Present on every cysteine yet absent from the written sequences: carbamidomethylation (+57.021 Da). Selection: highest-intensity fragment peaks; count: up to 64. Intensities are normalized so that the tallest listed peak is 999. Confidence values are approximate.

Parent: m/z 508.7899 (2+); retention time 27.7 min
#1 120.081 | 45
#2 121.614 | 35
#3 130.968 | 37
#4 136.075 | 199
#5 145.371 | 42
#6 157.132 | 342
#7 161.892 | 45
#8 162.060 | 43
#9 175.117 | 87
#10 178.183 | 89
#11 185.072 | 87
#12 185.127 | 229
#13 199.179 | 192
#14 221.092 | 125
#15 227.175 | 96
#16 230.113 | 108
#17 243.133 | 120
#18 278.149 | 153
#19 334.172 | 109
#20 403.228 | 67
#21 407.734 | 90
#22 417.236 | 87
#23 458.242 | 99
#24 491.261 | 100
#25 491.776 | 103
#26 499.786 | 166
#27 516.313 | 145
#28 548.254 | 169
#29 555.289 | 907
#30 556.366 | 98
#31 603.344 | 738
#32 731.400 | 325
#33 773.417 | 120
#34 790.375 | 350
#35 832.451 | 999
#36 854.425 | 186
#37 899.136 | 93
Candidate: ALTQSLVER
Conf.: confident, 99%
Modifications: none
Elemental formula: C43H77N13O15
Theoretical neutral mass: 1015.5662 Da
Precursor error: -0.9 ppm
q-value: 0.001
Protein match: Golgin-84 (Golgin84, Q8SZ63)
Protein's organism: Drosophila melanogaster
Measured neutral mass: 1015.565 Da
Stretches of unproven order: A1-L2, V7-E8
Ion assignments:
#1 120.081 | 45 "?"
#2 121.614 | 35 "?"
#3 130.968 | 37 "?"
#4 136.075 | 199 "?"
#5 145.371 | 42 "?"
#6 157.132 | 342 "a2"
#7 161.892 | 45 "?"
#8 162.060 | 43 "?"
#9 175.117 | 87 "y1"
#10 178.183 | 89 "?"
#11 185.072 | 87 "?"
#12 185.127 | 229 "b2"
#13 199.179 | 192 "?"
#14 221.092 | 125 "?"
#15 227.175 | 96 "?"
#16 230.113 | 108 "internal TQ"
#17 243.133 | 120 "?"
#18 278.149 | 153 "?"
#19 334.172 | 109 "?"
#20 403.228 | 67 "y3"
#21 407.734 | 90 "?"
#22 417.236 | 87 "?"
#23 458.242 | 99 "?"
#24 491.261 | 100 "?"
#25 491.776 | 103 "?"
#26 499.786 | 166 "precursor-H2O^2+"
#27 516.313 | 145 "y4"
#28 548.254 | 169 "?"
#29 555.289 | 907 "?"
#30 556.366 | 98 "?"
#31 603.344 | 738 "y5"
#32 731.400 | 325 "y6"
#33 773.417 | 120 "?"
#34 790.375 | 350 "?"
#35 832.451 | 999 "y7"
#36 854.425 | 186 "?"
#37 899.136 | 93 "?"

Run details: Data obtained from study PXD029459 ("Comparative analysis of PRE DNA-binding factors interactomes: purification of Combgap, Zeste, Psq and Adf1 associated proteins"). Sampled organism(s): Drosophila melanogaster. Sample conditions: strain: S2 cells; material: nuclear extract; extract: immunoprecipitation eluate. Proteins were subjected to digestion with trypsin. Instrument = Orbitrap Fusion Lumos.